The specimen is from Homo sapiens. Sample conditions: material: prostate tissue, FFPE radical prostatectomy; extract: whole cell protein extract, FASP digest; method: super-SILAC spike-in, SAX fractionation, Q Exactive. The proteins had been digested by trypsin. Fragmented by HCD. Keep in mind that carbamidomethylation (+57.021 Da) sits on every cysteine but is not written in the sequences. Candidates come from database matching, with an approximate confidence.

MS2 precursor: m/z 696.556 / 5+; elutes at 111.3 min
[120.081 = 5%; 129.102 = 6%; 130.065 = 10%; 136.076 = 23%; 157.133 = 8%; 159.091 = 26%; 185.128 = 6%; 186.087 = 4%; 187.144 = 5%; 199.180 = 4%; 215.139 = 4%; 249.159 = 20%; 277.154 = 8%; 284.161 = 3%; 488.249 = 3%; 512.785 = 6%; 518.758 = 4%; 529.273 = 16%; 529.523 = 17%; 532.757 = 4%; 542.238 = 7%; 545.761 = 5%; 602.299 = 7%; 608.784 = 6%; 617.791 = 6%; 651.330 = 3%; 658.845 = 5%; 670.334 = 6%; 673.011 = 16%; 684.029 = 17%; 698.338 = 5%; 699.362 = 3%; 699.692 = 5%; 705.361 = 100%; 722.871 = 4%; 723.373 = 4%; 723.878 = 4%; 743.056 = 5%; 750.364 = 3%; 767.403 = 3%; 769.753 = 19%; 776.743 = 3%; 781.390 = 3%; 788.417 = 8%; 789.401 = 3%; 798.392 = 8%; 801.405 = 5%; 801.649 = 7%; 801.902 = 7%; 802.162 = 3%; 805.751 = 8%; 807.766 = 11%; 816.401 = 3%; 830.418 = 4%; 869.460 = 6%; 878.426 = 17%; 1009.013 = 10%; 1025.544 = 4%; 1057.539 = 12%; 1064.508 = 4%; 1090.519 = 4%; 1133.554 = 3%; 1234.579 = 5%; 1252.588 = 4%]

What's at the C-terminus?
Arginine, written R.

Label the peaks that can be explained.
542.238 = y4; 670.334 = y5; 798.392 = y6; 512.785 = y8^2; 723.878 = y12^2; 781.390 = y13^2; 1009.013 = y17^2; 673.011 = y17^3; 1057.539 = y18^2; 705.361 = y18^3; 743.056 = y19^3; 776.743 = y20^3; 805.751 = y21^3; 277.154 = b2; 750.364 = b6; 878.426 = b7; 1064.508 = b8; 532.757 = b8^2; 1252.588 = b10; 1025.544 = y18-CH4SO^2; 1234.579 = b10-H2O; 617.791 = b10-H2O^2; 249.159 = a2; 187.144 = int(TL-CO); 215.139 = int(TL); 488.249 = int(WSTL); 136.076 = imm Y; 159.091 = imm W

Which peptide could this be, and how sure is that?
* YLDKTEQWSTLPPETKDHAVDLIQKGYM(+15.99)R (prob. 99%)

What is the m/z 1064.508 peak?
Ion: b8. m/z: 1064.508. Corresponds to the first 8 residues (YLDKTEQW), charge 1+.

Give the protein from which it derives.
Complement C4-A (C4A, P0C0L4), residues 1027 to 1055 (not unique: other genes encoding it, 1).

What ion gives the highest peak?
m/z 705.361 is identified as y18^3, representing the last 18 residues (PPETKDHAVDLIQKGYMR), charge 3+.